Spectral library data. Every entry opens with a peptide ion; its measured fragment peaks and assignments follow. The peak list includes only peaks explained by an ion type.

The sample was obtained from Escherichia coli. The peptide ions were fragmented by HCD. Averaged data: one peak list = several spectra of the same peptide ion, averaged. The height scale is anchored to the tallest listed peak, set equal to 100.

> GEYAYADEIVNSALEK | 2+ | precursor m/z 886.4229
129.103 21 y1-H2O
136.076 100 Y immonium
147.114 15 y1
187.072 20 b2
314.174 11 internal ALE
350.136 65 b3
421.170 29 b4
547.309 18 y5
661.354 25 y6
760.427 33 y7
873.504 23 y8
1002.553 19 y9
1117.582 53 y10
1188.619 63 y11
1351.689 44 y12
1422.708 18 y13
Est. probability: 99%

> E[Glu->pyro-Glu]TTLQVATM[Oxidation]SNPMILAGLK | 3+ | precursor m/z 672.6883
147.113 27 y1
185.092 19 a2
187.144 24 internal TL-CO
195.076 11 b2-H2O
200.139 13 internal QV-CO
201.105 18 internal PM-CO
202.083 5 internal SN
203.102 15 internal TT
213.087 18 b2
215.139 23 internal TL
227.174 6 internal IL
228.134 84 internal QV
229.100 20 internal PM
296.124 14 b3-H2O
299.171 6 internal QVA
314.134 26 b3
317.218 20 y3
341.219 6 internal LQV
342.184 12 internal PMI
343.198 14 internal TLQ
388.255 29 y4
399.224 19 a4
409.208 9 b4-H2O
421.762 15 y8++
427.218 21 b4
442.267 6 internal TLQV
444.245 5 internal TTLQ
501.339 37 y5
555.278 11 b5
583.327 7 internal PMILAG
614.423 42 y6
654.347 13 b6
745.466 21 y7
842.517 100 y8
956.557 15 y9
1043.593 19 y10
Est. probability: 99%

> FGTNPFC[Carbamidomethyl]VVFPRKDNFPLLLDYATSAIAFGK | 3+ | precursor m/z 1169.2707
334.178 29 y3-NH3
351.204 43 y3
402.176 24 b4-H2O
405.161 17 internal PFC[Carbamidomethyl]
420.189 28 b4
422.240 49 y4
504.227 18 internal PFC[Carbamidomethyl]V
535.326 19 y5
606.363 14 y6
693.393 15 y7
794.442 25 y8
865.479 16 y9
923.421 20 b8
1022.497 15 b9
1028.542 51 y10
1029.547 54 y10 iso1
1125.583 18 b19++
1143.569 61 y11
1182.123 17 b20++
1239.645 28 b21++
1256.653 52 y12
1292.215 41 y23++
1341.746 25 y24++
1369.747 32 y13
1421.742 27 y25++
1543.834 66 y27++
1544.314 100 y27++ iso1
1579.889 33 y15
1726.938 62 y16
1727.916 39 y16 iso1
Est. probability: 99%

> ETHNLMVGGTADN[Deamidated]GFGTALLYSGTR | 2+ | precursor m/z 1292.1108
136.076 18 Y immonium
175.119 35 y1
228.134 13 internal NL
252.109 52 internal HN
333.189 14 y3
350.147 30 b3-H2O
353.155 12 internal THN
365.194 18 internal HNL
368.156 42 b3
420.219 26 y4
464.190 55 b4-H2O
482.201 79 b4
567.289 28 a5
577.274 55 b5-H2O
583.283 30 y5
595.285 100 b5
696.369 19 y6
708.317 26 b6-H2O
726.326 53 b6
807.381 12 b7-H2O
825.393 30 b7
880.482 13 y8
1242.647 87 y12
1243.654 97 y12 iso1
1357.671 34 y13
1358.677 39 y13 iso1
1758.820 28 y18
1759.829 58 y18 iso1
Est. probability: 99%